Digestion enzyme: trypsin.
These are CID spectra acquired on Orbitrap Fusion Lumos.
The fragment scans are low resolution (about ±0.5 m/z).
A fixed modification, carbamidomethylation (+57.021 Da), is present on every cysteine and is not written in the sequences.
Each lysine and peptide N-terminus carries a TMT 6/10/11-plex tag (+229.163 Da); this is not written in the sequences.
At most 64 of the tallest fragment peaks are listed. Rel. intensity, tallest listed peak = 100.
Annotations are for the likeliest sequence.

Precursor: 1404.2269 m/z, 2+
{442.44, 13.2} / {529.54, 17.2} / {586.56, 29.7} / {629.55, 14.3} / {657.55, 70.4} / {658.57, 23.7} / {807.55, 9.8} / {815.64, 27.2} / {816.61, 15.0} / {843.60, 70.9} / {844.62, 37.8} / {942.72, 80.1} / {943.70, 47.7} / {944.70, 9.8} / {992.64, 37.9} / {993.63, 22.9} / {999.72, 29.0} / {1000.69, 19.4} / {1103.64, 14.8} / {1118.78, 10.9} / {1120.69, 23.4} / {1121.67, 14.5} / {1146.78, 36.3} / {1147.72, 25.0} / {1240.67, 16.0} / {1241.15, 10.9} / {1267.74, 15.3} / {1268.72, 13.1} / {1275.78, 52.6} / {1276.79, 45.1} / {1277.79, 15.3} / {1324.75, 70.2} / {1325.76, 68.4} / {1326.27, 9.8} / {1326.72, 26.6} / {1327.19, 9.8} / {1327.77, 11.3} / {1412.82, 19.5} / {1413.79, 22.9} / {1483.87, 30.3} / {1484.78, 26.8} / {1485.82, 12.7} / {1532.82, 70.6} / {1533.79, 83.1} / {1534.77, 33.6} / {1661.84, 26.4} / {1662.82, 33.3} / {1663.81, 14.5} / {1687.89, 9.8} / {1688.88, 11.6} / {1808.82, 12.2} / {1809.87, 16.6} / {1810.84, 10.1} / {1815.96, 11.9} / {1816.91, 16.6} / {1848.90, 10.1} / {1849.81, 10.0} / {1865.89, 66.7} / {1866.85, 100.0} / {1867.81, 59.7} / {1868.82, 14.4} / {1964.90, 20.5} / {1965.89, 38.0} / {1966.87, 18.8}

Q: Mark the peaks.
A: y6 = 807.55, y8 +GQ = 992.64, y9 +Q = 1120.69, y10 +F = 1267.74, y11 +G = 1324.75, y13 +HA = 1532.82, y14 +E = 1661.84, y16 +GF = 1865.89, b2 +VL = 442.44, b3 +S = 529.54, b4 +G = 586.56, b5 +A = 657.55, b6 +W = 843.60, b7 +V = 942.72, b8 +G = 999.72, b9 +F = 1146.78, b10 +E = 1275.78, b11 +H = 1412.82, b12 +A = 1483.87, b14 +GF = 1687.89, b15 +Q = 1815.96, y9-NH3 = 1103.64, y16-NH3 = 1848.90, a5 = 629.55, a6 = 815.64, a9 = 1118.78, b5 isotope = 658.57, b6 isotope = 844.62, b7 isotope = 943.70, y8 isotope = 993.63, b8 isotope = 1000.69, y9 isotope = 1121.67, b9 isotope = 1147.72, y10 isotope = 1268.72, b10 isotope = 1276.79, y11 isotope = 1325.76, b12 isotope = 1484.78, y13 isotope = 1533.79, y14 isotope = 1662.82, b14 isotope = 1688.88, b15 isotope = 1816.91, y16-NH3 isotope = 1849.81

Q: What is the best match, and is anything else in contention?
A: VLSGAWVGFEHAGFQGQQYVLER - confident, 99%

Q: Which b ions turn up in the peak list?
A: b2, b3, b4, b5, b6, b7, b8, b9, b10, b11, b12, b14 and b15.

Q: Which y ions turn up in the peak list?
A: y6, y8, y9, y10, y11, y13, y14 and y16.

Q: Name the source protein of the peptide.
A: Beta-crystallin A4 (CRYBA4, P11842, Bos taurus), residues 63 to 85.